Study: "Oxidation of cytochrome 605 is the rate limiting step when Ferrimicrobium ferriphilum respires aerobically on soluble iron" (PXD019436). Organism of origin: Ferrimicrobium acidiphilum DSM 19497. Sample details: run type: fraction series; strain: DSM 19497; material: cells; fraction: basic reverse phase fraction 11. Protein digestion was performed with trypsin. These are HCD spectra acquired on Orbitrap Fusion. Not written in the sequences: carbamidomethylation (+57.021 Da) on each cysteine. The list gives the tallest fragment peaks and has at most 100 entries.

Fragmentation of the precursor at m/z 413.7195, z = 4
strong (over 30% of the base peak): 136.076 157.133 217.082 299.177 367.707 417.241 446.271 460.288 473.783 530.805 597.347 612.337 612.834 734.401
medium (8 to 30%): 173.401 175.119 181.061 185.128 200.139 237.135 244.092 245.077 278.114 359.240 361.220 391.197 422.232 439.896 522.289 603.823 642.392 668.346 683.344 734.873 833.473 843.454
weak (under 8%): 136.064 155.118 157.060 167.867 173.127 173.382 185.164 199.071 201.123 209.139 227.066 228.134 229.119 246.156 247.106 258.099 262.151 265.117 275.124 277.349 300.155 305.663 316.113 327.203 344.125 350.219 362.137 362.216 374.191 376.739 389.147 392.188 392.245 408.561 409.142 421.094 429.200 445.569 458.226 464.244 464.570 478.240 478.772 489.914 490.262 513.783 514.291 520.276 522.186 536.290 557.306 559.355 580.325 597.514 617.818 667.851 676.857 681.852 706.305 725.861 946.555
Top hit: AIDQ(deam)YNLVHHVVSR
Posterior probability: 0.98
Next best: none
Mods: deamidation on Q4; Formula: C73H114N22O22; Monoisotopic mass: 1650.8478 Da; Error: +0.7 ppm; Matched intensity: 76%; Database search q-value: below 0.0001; Source protein: Propanediol diffusion facilitator (pduF, A0A0D8FQ22); Position in protein: 113-126; Taxon: Ferrimicrobium acidiphilum
Fragment assignments: 136.076 Imm-Y, 157.133 a(2)+, 175.119 y(1)+, 185.128 b(2)+, 200.139 int NL-CO, 201.123 int ID-CO, 209.139 int VH-CO, 217.082 int DQ(deam)-CO, 228.134 int NL, 229.119 int ID, 237.135 int VH, 245.077 int DQ(deam), 262.151 y(2)+, 275.124 int HH, 278.114 int YN, 299.177 y(5)++, 300.155 b(3)+, 327.203 int NLV, 350.219 int LVH, 361.220 y(3)+, 367.707 y(6)++, 374.191 int VHH, 391.197 int YNL, 408.561 y(10)+++, 417.241 y(7)++, 429.200 b(4)+, 460.288 y(4)+, 464.244 b(12)+++, 473.783 y(8)++, 489.914 y(12)+++, 522.186 int DQ(deam)YN, 522.289 y(9)-NH3++, 530.805 y(9)++, 580.325 y(5)-NH3+, 597.347 y(5)+, 603.823 y(10)-NH3++, 612.337 y(10)++, 612.834 y(10)++ isotope, 667.851 y(11)-H2O++, 668.346 y(11)-NH3++, 676.857 y(11)++, 706.305 b(6)+, 725.861 y(12)-NH3++, 734.401 y(6)+, 833.473 y(7)+, 946.555 y(8)+